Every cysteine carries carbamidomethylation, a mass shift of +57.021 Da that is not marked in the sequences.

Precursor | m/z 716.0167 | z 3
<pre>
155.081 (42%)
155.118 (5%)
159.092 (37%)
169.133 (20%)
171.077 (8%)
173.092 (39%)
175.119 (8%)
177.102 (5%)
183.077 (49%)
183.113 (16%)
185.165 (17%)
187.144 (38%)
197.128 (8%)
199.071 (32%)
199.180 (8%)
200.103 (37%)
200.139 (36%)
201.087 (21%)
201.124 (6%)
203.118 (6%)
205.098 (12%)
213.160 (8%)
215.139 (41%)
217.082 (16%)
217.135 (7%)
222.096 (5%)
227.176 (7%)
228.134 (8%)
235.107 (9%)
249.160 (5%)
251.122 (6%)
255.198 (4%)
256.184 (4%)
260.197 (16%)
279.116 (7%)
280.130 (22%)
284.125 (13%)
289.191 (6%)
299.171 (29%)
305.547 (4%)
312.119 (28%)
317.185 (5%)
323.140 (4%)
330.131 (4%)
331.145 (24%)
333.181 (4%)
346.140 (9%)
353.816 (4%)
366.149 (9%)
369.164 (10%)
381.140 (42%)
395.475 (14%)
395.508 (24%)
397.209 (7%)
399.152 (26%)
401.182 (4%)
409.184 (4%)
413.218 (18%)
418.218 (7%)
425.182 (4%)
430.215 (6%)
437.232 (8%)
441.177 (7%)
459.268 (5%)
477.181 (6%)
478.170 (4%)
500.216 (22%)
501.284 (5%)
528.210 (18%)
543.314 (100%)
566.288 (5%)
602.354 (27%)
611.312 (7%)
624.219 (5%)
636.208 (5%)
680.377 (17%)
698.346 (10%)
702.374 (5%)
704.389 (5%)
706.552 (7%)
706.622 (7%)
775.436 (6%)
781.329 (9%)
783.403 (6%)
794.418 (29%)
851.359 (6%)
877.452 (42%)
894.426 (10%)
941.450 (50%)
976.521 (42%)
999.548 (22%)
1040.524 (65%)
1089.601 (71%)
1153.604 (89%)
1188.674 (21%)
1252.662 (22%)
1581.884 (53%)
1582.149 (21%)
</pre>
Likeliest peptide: EAESFMAQVIVM(ox)NHPGEIK 0.99
Explained intensity: 47%
Backbone bonds with an ion: 10 of 18
Taxon: Schistosoma mansoni
Neutral mass: 2145.028 Da
Peak annotations: 543.314 y5, 1153.604 y10, 1089.601 y10-CH4SO, 1040.524 y9, 941.450 y8, 183.077 b2-H2O, 976.521 y9-CH4SO, 877.452 y8-CH4SO, 173.092 a2, 794.418 y7, 299.171 internal-AQV, 312.119 b3-H2O, 399.152 b4-H2O, 331.145 internal-MAQ, 1252.662 y11, 1188.674 y11-CH4SO, 201.087 b2, 680.377 y6, 260.197 y2, 284.125 internal-PGE, 366.149 internal-SFM, 397.209 internal-PGEI, 430.215 internal-MAQV, 783.403 y14-NH3++, 459.268 internal-VIVM(ox), 330.131 b3

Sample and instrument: The sample under study is from Schistosoma mansoni. Proteins were digested with trypsin.